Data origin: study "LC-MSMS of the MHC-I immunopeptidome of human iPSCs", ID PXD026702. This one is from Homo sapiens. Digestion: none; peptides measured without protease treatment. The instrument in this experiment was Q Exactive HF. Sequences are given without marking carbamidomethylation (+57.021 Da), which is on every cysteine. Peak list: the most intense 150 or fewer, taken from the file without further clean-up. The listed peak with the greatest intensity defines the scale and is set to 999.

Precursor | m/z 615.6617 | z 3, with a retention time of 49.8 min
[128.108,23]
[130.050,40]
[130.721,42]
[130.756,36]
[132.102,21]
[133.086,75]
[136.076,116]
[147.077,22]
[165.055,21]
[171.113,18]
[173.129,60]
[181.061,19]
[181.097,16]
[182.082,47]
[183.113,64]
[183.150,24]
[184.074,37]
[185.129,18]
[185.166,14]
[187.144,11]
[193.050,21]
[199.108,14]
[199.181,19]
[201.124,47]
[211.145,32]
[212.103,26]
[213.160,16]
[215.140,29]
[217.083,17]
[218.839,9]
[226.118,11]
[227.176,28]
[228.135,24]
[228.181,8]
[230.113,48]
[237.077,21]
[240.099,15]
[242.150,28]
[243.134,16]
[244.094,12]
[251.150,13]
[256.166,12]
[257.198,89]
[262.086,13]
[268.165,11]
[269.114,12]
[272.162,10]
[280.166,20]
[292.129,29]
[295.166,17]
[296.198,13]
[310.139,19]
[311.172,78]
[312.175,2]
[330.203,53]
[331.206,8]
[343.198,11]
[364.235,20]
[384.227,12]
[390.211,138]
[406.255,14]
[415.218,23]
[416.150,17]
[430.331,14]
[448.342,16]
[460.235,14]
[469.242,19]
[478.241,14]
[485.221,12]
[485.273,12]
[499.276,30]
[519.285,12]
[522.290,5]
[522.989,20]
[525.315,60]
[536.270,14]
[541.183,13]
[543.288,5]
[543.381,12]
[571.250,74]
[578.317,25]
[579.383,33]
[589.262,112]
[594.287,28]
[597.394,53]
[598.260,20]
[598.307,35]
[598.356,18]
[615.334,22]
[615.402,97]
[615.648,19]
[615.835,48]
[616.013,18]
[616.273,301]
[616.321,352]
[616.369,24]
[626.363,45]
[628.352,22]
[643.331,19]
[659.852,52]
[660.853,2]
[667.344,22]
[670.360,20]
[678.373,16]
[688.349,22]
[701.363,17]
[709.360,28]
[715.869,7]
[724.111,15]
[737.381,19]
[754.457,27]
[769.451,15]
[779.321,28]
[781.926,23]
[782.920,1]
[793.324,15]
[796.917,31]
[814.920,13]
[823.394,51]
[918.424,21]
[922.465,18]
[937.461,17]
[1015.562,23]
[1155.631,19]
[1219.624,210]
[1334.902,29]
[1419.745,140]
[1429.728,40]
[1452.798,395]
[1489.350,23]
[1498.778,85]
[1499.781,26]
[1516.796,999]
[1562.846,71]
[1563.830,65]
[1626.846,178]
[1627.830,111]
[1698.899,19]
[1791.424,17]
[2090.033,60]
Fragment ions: 215.140 [y2 +PV], 272.162 [y3 +G], 525.315 [y5 +PR], 626.363 [y6 +T], 754.457 [y7 +K], 1015.562 [y9 +NF], 659.852 [y12 2+ +VGM(ox)], 1419.745 [y13 +T], 1516.796 [y14 +P], 201.124 [b2 +VT], 1219.624 [b11], 709.360 [b13 2+ +TP], 1155.631 [y11-CH4SO], 1452.798 [y14-CH4SO], 1498.778 [y14-H2O], 1626.846 [y15-H2O], 183.113 [b2-H2O], 311.172 [b3-H2O], 173.129 [a2], 171.113 [int. PT-CO], 181.097 [int. PT-H2O], 199.108 [int. PT], 212.103 [int. TQ-H2O], 226.118 [int. QP], 230.113 [int. TQ], 262.086 [int. M(ox)N], 616.273 [int. PTVGM(ox)N], 312.175 [b3-H2O isotope], 1499.781 [y14-H2O isotope]
Peptide: VTQPTVGM(ox)NFKTPRGPV
Assignment confidence: near certain
Mods: oxidation on M8
Mass error: +1.0 ppm
Intensity explained: 47%
Bond coverage: 11 of 16